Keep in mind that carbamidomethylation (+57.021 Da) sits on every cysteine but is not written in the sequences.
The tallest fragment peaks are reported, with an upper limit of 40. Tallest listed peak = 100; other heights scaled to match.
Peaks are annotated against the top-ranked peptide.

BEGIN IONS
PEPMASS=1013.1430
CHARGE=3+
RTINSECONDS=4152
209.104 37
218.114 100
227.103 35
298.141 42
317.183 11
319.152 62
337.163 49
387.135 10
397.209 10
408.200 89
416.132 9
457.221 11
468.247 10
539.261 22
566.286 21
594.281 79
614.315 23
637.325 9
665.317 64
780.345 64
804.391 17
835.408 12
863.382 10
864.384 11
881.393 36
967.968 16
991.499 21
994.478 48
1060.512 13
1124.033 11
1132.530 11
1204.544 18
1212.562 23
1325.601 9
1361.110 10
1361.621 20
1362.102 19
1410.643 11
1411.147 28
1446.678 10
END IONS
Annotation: y2 = 218.114, PEA internal = 298.141, y3 = 317.183, CPE internal = 387.135, PEAV internal = 397.209, PEAVA internal = 468.247, b6 = 539.261, y6 = 614.315, b9 = 835.408, b20++ = 967.968, b11 = 991.499, b22++ = 1060.512, b24-NH3++ = 1124.033, b24++ = 1132.530, b25++ = 1212.562, b27++ = 1325.601, b28++ = 1361.110, b28++ isotope = 1361.621, y27++ = 1362.102, b29++ = 1410.643, b29++ isotope = 1411.147
Leading candidate: GGLSHSPQAGVSDKEGENLANAGSCPEAVAQ, 0.90
PTMs: only the fixed ones
Elemental formula: C123H197N39O49S
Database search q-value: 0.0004
Taxon: Nematostella vectensis
Order not shown by the fragments: G1-S4, H5-S6, P7-A9, G10-V11, S12-A20, N21-A22, G23-S24, P26-E27, A30-Q31

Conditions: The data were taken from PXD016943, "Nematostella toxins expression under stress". The sample was taken from Nematostella vectensis. Conditions of this sample: material: whole polyps (3 females pooled); strain: North Carolina population; treatment: control (20 °C, normal conditions). Protease for the digest: trypsin. MS/MS on Q Exactive, fragmentation by HCD.